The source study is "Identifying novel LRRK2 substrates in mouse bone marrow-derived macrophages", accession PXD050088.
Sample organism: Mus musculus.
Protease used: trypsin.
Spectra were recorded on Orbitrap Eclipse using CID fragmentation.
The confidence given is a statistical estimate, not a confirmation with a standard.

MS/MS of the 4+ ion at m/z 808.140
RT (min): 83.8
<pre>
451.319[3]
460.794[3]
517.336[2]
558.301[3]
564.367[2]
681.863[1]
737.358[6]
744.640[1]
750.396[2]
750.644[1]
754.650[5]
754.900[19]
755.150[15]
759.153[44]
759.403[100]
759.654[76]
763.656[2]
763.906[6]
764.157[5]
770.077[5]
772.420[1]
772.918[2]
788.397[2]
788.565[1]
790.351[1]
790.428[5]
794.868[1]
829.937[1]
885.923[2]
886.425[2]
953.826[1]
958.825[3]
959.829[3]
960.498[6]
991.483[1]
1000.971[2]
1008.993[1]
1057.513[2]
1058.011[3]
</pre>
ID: (tmtpro)-K(tmtpro)NS(ph)ITEIS(ph)DNEDELLEYHRR, probability 0.80; or (tmtpro)-K(tmtpro)NS(ph)IT(ph)EISDNEDELLEYHRR, probability 0.05
From protein: Pleckstrin homology-like domain family B member 1 (Phldb1, Q6PDH0); Protein positions: 578-597
Assignments (best match):
- 737.358: y_11++
- 460.794: b_3-H3PO4++
- 558.301: y_8++
- 1058.011: y_17-H3PO4++ isotope
- 517.336: b_4-H3PO4++
- 886.425: y_14-H3PO4++ isotope
- 1057.513: y_17-H3PO4++
- 1000.971: y_16-H3PO4++
- 772.918: b_8-H3PO4++ isotope
- 885.923: y_14-H3PO4++
- 829.937: b_9-H3PO4++
- 1008.993: b_12-H3PO4++
- 794.868: y_12++
- 772.420: b_8-H3PO4++